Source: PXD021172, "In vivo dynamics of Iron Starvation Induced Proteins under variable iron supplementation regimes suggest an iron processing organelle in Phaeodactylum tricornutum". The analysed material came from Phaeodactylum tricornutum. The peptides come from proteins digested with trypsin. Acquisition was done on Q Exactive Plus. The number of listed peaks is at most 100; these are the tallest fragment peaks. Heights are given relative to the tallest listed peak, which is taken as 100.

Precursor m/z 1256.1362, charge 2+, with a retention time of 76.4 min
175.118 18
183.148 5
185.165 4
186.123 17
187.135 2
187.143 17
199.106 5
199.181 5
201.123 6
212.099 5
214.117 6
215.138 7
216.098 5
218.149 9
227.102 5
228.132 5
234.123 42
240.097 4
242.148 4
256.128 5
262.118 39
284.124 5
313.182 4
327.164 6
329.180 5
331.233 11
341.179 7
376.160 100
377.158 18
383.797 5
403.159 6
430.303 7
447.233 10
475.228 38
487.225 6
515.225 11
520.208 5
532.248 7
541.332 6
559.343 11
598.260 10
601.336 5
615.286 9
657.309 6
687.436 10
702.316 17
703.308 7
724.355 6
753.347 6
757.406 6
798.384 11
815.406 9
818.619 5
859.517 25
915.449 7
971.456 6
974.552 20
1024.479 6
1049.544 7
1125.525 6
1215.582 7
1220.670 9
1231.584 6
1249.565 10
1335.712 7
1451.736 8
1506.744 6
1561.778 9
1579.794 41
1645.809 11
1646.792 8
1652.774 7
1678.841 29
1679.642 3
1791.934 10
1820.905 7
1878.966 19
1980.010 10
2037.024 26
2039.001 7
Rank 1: (cam)-GFNVGTSLVEDDFVDTAKEVLAK [moderate]
Precursor neutral mass: 2510.258 Da
Assignments: 376.160: b3, 234.123: a2, 1579.794: y14, 262.118: b2, 475.228: b4, 1678.841: y15, 2037.024: y19, 859.517: y8, 974.552: y9, 1878.966: y17, 186.123: internal-NV-CO, 702.316: b7-H2O, 331.233: y3, 515.225: b5-NH3, 559.343: y5, 687.436: y6, 1791.934: y16, 447.233: a4, 1980.010: y18, 1220.670: y11, 1561.778: y14-H2O, 815.406: b8-H2O, 218.149: y2, 615.286: b6-H2O, 703.308: b7-NH3, 532.248: b5, 1335.712: y12, 430.303: y4, 915.449: b9-NH3, 201.123: y2-NH3, 541.332: y5-H2O, 214.117: internal-NV, 329.180: internal-AKE